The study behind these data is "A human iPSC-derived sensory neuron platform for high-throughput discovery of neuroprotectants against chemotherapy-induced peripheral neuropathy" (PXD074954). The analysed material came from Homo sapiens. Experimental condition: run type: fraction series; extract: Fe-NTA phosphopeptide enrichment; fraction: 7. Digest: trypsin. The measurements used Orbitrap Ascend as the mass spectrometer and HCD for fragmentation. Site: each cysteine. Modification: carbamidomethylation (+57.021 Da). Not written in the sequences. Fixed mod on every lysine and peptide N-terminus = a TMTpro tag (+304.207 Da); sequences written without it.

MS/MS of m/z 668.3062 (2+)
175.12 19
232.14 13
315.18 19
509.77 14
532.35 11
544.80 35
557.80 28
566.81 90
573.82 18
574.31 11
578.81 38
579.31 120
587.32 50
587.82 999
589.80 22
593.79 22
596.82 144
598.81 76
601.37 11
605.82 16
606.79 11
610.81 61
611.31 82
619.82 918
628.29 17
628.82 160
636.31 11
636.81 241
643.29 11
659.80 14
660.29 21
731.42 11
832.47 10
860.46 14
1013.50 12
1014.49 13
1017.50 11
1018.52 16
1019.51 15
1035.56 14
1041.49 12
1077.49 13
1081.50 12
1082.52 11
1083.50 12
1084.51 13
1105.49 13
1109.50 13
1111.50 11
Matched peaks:
- 175.12: y_1
- 232.14: y_2
- 532.35: b_2
- 315.18: y_3-CH4SO
- 601.37: b_3-H3PO4
- 636.31: prec-CH4SO^2
- 659.80: prec-NH3^2
Rank 1: ARS[Phospho]EEM[Oxidation]GR, highly likely, 90%
Molecular formula: C43[13C]7H88N15[15N]2O21PS; Share of listed intensity explained: 3%; Bonds covered: 3 of 7; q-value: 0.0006; Taxon: Homo sapiens